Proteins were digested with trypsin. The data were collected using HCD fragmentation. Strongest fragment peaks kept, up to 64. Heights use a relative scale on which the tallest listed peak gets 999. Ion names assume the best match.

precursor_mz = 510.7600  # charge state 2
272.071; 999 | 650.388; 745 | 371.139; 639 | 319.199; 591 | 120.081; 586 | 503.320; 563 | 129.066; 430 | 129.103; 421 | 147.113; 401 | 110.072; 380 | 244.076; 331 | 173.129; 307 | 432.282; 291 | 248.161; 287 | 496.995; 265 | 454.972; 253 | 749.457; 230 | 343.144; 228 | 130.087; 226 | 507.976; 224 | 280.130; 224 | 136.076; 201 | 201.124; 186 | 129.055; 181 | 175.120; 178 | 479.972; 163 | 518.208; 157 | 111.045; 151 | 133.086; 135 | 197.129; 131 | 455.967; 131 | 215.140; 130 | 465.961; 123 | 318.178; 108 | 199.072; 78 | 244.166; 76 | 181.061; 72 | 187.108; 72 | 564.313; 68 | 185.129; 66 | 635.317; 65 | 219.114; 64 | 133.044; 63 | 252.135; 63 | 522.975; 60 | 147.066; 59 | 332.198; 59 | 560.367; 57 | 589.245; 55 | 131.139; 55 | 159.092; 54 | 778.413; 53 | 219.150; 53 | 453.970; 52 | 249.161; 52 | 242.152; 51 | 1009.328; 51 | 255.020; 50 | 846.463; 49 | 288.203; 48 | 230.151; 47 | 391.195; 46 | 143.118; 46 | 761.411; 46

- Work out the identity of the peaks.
  147.113,y1
248.161,y2
319.199,y3
432.282,y4
503.320,y5
650.388,y6
749.457,y7
272.071,b2
371.139,b3
518.208,b4
589.245,b5
129.103,y1-18
130.087,y1-17
230.151,y2-18
244.076,a2
343.144,a3
185.129,internal-AI
219.114,internal-FA
332.198,internal-FAI
120.081,F immonium
133.044,C(cam) immonium

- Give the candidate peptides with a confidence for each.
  {"[-17.0265]-QC[+57.0215]VFAIATK": 0.90}

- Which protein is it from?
  PHD finger protein 1 (PHF1, O43189), residues 138 to 146.